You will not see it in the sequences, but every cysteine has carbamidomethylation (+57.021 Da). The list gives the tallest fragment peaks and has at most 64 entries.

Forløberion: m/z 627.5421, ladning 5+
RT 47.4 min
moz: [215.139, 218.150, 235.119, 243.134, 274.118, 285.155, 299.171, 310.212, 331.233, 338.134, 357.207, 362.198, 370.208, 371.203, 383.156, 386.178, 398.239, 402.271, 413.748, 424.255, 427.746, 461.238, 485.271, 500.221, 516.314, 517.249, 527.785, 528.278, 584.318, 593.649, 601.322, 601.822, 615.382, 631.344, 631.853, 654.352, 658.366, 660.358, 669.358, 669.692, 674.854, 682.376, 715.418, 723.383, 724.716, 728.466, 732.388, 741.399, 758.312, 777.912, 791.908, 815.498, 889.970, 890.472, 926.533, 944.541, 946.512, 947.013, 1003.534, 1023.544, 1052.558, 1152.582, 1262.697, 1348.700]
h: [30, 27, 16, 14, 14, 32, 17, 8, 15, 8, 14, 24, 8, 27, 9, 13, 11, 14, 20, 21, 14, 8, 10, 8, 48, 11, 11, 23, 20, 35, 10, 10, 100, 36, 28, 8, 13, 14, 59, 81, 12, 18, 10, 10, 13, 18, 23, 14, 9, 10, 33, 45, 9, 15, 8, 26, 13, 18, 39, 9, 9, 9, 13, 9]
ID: NRDNKIIEAFFPHPVLNPSESLVNAIAK (confidence 99%)
PTMs: none
Calculated monoisotopic mass: 3132.6720 Da
Share of listed intensity explained: 78%
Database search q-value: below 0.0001
Protein match: 2,3,4,5-tetrahydropyridine-2,6-dicarboxylate N-succinyltransferase (dapD, B6EGE4)
Residues whose order the peaks leave open: N1-D3, K5-I6, E8-A9, P14-V15, P18-S19, A27-K28
Labelled peaks:
mz,ion
615.382,y6+
669.692,b17+++ M+1
669.358,b17+++
516.314,y5+
815.498,y8+
1003.534,b17++
631.344,b16+++
593.649,b15+++
791.908,b13++
285.155,int VNA
215.139,int IE-CO
218.150,y2+
371.203,b6++
944.541,y9+
362.198,b6-H2O++
528.278,b13+++
424.255,int PVLN
947.013,b16++ M+1
728.466,y7+
299.171,int NAI
235.119,int PH
331.233,y3+
890.472,b15++ M+1
402.271,y4+
243.134,int IE
427.746,b7++
741.399,b6+
658.366,int PHPVLN
946.512,b16++
386.178,b3+
674.854,b11++
527.785,b9++
398.239,int LVNA
723.383,b12++
601.822,b10++ M+1
601.322,b10++
889.970,b15++
1348.700,b11+
310.212,int PVL
370.208,int NAIA
926.533,y9-H2O+
500.221,b4+
461.238,int IEAF

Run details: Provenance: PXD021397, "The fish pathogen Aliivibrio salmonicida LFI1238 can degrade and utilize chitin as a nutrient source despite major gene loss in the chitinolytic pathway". The sample comes from Aliivibrio salmonicida LFI1238. Digestion enzyme: trypsin. Instrument: Q Exactive, HCD.